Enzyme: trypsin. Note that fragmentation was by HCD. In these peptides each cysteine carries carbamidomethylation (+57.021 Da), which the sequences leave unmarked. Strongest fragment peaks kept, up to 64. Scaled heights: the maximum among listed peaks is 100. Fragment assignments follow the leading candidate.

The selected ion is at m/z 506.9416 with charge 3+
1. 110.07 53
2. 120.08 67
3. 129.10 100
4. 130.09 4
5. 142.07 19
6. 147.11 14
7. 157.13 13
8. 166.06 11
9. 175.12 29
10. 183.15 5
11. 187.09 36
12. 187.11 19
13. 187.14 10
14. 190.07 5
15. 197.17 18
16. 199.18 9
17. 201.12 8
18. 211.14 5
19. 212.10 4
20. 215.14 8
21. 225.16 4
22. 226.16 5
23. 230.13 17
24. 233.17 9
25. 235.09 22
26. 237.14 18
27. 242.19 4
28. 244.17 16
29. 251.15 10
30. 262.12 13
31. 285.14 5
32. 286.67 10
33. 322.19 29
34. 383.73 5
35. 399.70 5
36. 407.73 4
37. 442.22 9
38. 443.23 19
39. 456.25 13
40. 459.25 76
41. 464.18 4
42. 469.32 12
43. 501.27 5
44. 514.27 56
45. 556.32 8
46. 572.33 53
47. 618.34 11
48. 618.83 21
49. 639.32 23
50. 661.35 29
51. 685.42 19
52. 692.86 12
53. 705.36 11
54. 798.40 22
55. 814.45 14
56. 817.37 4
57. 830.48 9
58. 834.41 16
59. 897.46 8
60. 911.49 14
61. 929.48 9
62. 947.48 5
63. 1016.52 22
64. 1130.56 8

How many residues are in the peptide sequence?
The peptide is 12 residues long.

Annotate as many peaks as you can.
175.12 y1, 322.19 y2, 459.25 y3, 230.13 y3++, 572.33 y4, 286.67 y4++, 685.42 y5, 814.45 y6, 407.73 y6++, 929.48 y7, 1016.52 y8, 1130.56 y9, 639.32 y10++, 242.19 b2, 705.36 b6, 834.41 b7, 947.48 b8, 442.22 y3-NH3, 225.16 b2-NH3, 817.37 b7-NH3, 501.27 parent-NH3+++, 251.15 internal IH, 262.12 internal FN, 285.14 internal HF, 464.18 internal FNSD, 110.07 imm H, 120.08 imm F

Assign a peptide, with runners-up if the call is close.
KIFNSDELIHFR (near certain)

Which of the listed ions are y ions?
y1, y2, y3, y4, y5, y6, y7, y8, y9 and y10.

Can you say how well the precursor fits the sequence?
The calculated value is m/z 506.9403, and the resulting error is +2.6 ppm.

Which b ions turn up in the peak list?
b2, b6, b7 and b8.